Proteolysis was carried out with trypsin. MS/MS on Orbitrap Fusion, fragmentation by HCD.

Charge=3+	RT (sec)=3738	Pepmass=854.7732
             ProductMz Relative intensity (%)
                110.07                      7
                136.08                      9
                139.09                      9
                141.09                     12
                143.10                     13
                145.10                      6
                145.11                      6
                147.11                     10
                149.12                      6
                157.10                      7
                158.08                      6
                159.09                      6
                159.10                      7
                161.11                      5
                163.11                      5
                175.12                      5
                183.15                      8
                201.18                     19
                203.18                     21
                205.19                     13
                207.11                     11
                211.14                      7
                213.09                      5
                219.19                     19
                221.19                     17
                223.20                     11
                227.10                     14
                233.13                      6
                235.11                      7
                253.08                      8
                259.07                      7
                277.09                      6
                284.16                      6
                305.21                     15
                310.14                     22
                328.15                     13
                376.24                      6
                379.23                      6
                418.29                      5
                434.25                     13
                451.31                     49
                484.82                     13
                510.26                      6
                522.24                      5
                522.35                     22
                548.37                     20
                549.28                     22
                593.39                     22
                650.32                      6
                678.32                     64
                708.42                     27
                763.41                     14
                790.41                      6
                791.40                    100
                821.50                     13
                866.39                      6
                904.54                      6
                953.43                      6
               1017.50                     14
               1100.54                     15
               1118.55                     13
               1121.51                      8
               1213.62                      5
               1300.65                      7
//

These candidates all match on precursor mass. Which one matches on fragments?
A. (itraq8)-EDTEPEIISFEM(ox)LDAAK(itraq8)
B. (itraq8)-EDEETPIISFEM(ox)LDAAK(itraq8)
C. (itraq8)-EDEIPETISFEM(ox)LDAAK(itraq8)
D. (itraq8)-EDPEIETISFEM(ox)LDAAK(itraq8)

It's C: (itraq8)-EDEIPETISFEM(ox)LDAAK(itraq8). Matched b and y ions by option: 9 for A, 9 for B, 11 for C and 9 for D.

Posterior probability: 0.99
Explained peaks:
- 451.31: y(1)
- 522.35: y(2)
- 593.39: y(3)
- 708.42: y(4)
- 821.50: y(5)
- 434.25: b(1)
- 549.28: b(2)
- 678.32: b(3)
- 791.40: b(4)
- 1017.50: b(6)
- 1118.55: b(7)
- 904.54: y(6)-CH4SO
- 1100.54: b(7)-H2O
- 1213.62: b(8)-H2O
- 1300.65: b(9)-H2O
- 650.32: a(3)
- 763.41: a(4)
- 183.15: int IP-CO
- 207.11: int SF-CO
- 211.14: int IP
- 227.10: int PE
- 235.11: int SF
- 259.07: int EM(ox)-H2O
- 277.09: int EM(ox)
- 310.14: int PET-H2O
- 328.15: int PET